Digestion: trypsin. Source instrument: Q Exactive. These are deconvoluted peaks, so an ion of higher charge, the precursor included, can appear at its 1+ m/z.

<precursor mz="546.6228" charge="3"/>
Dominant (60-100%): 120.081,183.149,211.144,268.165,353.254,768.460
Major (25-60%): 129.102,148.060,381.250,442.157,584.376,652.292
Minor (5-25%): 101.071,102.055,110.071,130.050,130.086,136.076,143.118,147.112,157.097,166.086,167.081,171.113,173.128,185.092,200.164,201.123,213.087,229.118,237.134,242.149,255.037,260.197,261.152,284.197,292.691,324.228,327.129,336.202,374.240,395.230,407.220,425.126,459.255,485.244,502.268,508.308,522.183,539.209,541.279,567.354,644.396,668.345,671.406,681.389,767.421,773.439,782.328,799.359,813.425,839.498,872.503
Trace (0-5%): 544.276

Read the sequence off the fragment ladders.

The precursor has m/z 546.6228 and charge 3+, which gives a neutral mass of 1636.847 Da.

y series, C-terminal end first, starting from the mass of water plus a proton (19.018):
y1 147.112: +128.094 = K
y2 261.152: +114.040 = N
y3 374.240: +113.088 = L/I
y5 584.376: +210.136 = a gap that could be L/I + P
y6 671.406: +87.030 = S
y7 768.460: +97.054 = P
y8 839.498: +71.038 = A
Step from the last y ion to MH+: 798.36 = a gap, left open

Here is the b series, read from the N-terminus and starting from a proton (1.007):
b2 213.087: +212.080 = a gap that could be D + P
b4 442.157: +229.070 = a gap that could be D + N
b5 539.209: +97.052 = P
b6 652.292: +113.083 = L/I
b7 799.359: +147.067 = F

The steps fix (212.080 Da)(229.070 Da)PLFAPS(210.136 Da)LNK, where a mass stands for residues that they leave open. Read L as L or I.

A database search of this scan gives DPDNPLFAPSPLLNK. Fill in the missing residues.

The gap of 212.080 is DP, calculated 212.080.
The gap of 229.070 is DN, calculated 229.070.
The gap of 210.136 is PL, calculated 210.137.
Its calculated mass is 1636.846 Da, and the precursor gives 1636.847.

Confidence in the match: 99%
Peak identities: y1+ at 147.112; y2+ at 261.152; y3+ at 374.240; y5+ at 584.376; y5++ at 292.691; y6+ at 671.406; y7+ at 768.460; y8+ at 839.498; b2+ at 213.087; b4+ at 442.157; b5+ at 539.209; b6+ at 652.292; b7+ at 799.359; y1-H2O+ at 129.102; y1-NH3+ at 130.086; y5-NH3+ at 567.354; b4-NH3+ at 425.126; b5-NH3+ at 522.183; b7-NH3+ at 782.328; a2+ at 185.092; internal PLL at 324.228; internal PDN at 327.129; internal PSPL at 395.230; internal PSPLL at 508.308; Imm-F at 120.081